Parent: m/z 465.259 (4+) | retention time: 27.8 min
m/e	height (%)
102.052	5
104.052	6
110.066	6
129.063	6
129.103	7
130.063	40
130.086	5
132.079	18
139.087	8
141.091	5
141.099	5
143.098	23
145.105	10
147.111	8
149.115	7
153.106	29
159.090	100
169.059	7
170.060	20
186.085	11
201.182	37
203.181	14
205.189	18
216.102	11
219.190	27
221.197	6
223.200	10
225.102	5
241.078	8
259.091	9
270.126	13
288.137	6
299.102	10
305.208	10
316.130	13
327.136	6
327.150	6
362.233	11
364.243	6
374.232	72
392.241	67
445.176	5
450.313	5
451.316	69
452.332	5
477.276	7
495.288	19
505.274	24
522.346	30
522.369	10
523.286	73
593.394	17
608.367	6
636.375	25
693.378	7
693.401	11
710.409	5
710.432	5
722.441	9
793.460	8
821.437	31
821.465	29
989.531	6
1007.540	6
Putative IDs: {"(+304.21)-SMLGQWEEAAK(+304.21)": "99%"}
Modified residues: an iTRAQ 8-plex tag on the N-terminus and an iTRAQ 8-plex tag on K11; Calculated monoisotopic mass: 1856.9916 Da; Explained intensity: 49%; Precursor neutral mass: 1857.007 Da; Order not fixed by the main ion series: none
Fragment annotation: 451.316 is y1 +K(+304.21), 522.346 is y2 +A, 593.394 is y3 +A, 722.441 is y4 +E, 392.241 is b1 +(+304.21)-S, 523.286 is b2 +M, 636.375 is b3 +L, 693.401 is b4 +G, 821.437 is b5 +Q, 1007.540 is b6 +W, 505.274 is b2-H2O, 989.531 is b6-H2O, 364.243 is a1, 495.288 is a2, 608.367 is a3, 793.460 is a5, 259.091 is EE internal, 288.137 is WE-CO internal, 316.130 is WE internal, 445.176 is WEE internal, 104.052 is Imm-M, 159.090 is Imm-W

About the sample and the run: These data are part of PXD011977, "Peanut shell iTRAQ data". Material from Arachis hypogaea was analysed. Recorded for this sample: run type: fraction series; material: shell; extract: high-pH reversed-phase peptide fraction; itraq channels: mixed treatment conditions. Protein cleavage by trypsin. Instrument: TripleTOF 5600.